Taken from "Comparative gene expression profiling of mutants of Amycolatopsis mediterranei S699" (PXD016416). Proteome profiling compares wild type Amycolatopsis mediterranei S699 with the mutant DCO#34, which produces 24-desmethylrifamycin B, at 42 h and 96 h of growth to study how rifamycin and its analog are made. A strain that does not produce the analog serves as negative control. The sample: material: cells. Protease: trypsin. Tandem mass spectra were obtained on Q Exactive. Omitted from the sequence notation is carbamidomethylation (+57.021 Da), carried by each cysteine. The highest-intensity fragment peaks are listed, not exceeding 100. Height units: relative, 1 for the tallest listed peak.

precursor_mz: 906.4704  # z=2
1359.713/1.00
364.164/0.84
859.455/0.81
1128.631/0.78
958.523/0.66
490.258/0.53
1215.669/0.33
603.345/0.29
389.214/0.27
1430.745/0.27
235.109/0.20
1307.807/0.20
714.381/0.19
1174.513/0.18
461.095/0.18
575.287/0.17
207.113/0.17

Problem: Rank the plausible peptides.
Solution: FSFAGSSGLVQQLTNGAK [0.99]

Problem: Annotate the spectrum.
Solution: [(1359.713, "y14+"), (364.164, "b3-H2O+"), (859.455, "y8+"), (1128.631, "y11+"), (958.523, "y9+"), (490.258, "y5+"), (1215.669, "y12+"), (603.345, "y6+"), (389.214, "y4+"), (1430.745, "y15+"), (235.109, "b2+"), (714.381, "y7-NH3+"), (207.113, "a2+")]

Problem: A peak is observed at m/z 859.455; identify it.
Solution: The ion y8+ accounts for m/z 859.455: the last 8 residues (QQLTNGAK), charge 1+.

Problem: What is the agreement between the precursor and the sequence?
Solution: Computed m/z 906.4680, giving +2.7 ppm error.

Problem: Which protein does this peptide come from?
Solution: Molybdate ABC transporter periplasmic protein (RAM_43695, A0A9R0P6G8), residues 78 to 95.